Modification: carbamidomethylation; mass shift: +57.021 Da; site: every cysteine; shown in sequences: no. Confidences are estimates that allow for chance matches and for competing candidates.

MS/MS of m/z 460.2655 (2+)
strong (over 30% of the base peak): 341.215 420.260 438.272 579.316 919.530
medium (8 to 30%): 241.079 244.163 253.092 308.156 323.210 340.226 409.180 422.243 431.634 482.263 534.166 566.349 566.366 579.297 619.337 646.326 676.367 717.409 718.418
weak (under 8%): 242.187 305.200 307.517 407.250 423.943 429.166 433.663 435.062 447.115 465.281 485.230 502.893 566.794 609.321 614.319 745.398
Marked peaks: y2 +PK 244.16, y3 +P 341.22, y4 +P 438.27, y5 +K 566.37, y6++ +L 340.23, b2 +[Gln->pyro-Glu]-QE 241.08, b4 +LK 482.26, b5 +P 579.32, b6 +P 676.37, y3-H2O 323.21, y4-H2O 420.26, precursor 919.53, internal LK 242.19
Peptide candidates:
  [Gln->pyro-Glu]-QELKPPPK, probability 99%
Mods: cyclisation to pyroglutamate on the N-terminus | Intensity explained: 63% | Bond coverage: 5 of 7 | Protein match: Glutathionylspermidine synthase family (CCNA_02446, A0A0H3CAN6) | Residues: 337-344 | Species: Caulobacter vibrioides | Neutral mass: 918.516 Da

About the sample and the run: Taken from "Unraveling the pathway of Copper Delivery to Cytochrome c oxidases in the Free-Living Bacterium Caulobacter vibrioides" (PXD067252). The sample comes from Caulobacter vibrioides NA1000. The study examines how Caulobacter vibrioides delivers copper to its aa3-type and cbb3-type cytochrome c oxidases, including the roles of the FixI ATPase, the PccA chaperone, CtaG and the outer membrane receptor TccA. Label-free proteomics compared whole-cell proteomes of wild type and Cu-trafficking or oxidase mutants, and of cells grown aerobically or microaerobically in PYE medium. The sample: strain: NA1000; material: whole cells. Enzymatic digestion was performed using trypsin. Data acquired on timsTOF Pro.